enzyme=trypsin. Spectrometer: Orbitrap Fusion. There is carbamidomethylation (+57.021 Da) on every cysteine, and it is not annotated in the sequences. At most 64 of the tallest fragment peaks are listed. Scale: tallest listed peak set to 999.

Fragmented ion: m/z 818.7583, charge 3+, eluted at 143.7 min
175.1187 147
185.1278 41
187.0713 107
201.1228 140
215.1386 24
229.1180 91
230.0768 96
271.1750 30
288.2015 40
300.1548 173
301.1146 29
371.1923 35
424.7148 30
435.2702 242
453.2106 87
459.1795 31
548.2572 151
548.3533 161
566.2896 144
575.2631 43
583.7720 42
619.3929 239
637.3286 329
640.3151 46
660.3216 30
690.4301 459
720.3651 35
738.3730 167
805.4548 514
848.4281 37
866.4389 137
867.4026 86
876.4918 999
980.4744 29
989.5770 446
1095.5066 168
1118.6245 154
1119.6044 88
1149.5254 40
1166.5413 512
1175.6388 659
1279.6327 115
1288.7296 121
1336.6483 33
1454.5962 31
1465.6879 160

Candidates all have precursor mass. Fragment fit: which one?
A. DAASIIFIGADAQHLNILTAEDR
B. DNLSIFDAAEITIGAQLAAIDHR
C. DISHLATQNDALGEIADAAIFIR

Answer: C, DISHLATQNDALGEIADAAIFIR.

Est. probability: 0.99
Peaks accounted for:
876.4918 y(8)
1175.6388 y(11)
805.4548 y(7)
1166.5413 b(11)
690.4301 y(6)
989.5770 y(9)
637.3286 b(6)
435.2702 y(3)
619.3929 y(5)
300.1548 DAL internal
1095.5066 b(10)
738.3730 b(7)
548.3533 y(4)
1465.6879 b(14)
1118.6245 y(10)
548.2572 b(10)^2+
175.1187 y(1)
566.2896 b(5)
201.1228 a(2)
866.4389 b(8)
1288.7296 y(12)
1279.6327 b(12)
187.0713 DA internal
230.0768 ND internal
229.1180 b(2)
453.2106 b(4)
640.3151 b(12)^2+
575.2631 b(11)-NH3^2+
583.7720 b(11)^2+
185.1278 LA internal
288.2015 y(2)
1149.5254 b(11)-NH3
848.4281 b(8)-H2O
371.1923 ALGE internal
720.3651 b(7)-H2O
1336.6483 b(13)
459.1795 TQND internal
271.1750 y(2)-NH3
660.3216 b(13)-NH3^2+
424.7148 b(8)-H2O^2+
980.4744 b(9)
301.1146 NDA internal